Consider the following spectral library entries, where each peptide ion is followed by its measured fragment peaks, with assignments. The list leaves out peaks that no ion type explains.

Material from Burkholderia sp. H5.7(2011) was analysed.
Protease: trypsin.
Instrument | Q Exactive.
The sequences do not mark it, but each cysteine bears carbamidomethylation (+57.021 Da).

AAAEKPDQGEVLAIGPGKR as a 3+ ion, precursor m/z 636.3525
{143.081, 15} [b2], {175.119, 26} [y1], {214.119, 11} [b3], {314.199, 11} [y6++], {349.717, 10} [y7++], {406.260, 10} [y8++], {457.288, 31} [y4], {499.231, 13} [b10++]
{514.308, 100} [y5], {627.390, 70} [y6], {698.432, 85} [y7], {718.892, 11} [y14++], {719.392, 13} [y14++ iso1], {811.507, 48} [y8], {997.457, 43} [b10], {1096.529, 32} [b11]
P(correct): 0.99